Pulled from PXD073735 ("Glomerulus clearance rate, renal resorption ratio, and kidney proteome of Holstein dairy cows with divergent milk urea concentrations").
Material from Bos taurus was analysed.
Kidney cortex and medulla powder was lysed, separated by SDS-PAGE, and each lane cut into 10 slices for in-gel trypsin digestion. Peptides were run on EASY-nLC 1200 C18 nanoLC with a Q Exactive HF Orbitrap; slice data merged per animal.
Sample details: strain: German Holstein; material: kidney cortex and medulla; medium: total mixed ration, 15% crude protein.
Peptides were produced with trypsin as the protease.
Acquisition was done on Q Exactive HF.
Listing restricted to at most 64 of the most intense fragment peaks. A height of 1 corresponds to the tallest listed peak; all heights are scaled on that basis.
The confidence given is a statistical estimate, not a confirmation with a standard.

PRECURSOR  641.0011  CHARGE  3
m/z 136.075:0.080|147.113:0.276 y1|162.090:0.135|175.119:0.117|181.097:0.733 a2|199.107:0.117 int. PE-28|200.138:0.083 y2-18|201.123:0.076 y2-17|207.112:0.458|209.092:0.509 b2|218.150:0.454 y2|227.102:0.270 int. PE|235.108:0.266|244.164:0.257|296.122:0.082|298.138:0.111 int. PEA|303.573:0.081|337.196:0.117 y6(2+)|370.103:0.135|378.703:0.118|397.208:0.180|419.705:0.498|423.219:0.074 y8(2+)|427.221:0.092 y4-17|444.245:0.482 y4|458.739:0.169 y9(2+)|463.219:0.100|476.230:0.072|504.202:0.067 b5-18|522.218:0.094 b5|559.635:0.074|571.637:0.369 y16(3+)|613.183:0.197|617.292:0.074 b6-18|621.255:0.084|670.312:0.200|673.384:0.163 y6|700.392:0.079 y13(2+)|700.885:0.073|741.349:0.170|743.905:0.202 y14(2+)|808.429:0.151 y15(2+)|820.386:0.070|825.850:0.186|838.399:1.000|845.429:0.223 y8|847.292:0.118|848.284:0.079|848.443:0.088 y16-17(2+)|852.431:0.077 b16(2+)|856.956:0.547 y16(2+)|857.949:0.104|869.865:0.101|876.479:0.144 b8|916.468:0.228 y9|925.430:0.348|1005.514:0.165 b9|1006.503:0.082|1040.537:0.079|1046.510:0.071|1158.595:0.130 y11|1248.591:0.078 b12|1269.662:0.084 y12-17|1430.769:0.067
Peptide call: [Gln->pyro-Glu]-QPPESLKLEAGDTKPEAK
How sure: 99%
Mods: cyclisation to pyroglutamate on the N-terminus
Molecular formula: C84H137N21O30
Mass error: -1.3 ppm
Intensity explained: 53%
Source protein: NADH dehydrogenase [ubiquinone] iron-sulfur protein 3, mitochondrial (NDUFS3, P23709)
Taxon: Bos taurus
Neutral mass: 1919.981 Da
Residues whose order the peaks leave open: Q1-P2, L6-K7, G11-D12, T13-K14, P15-E16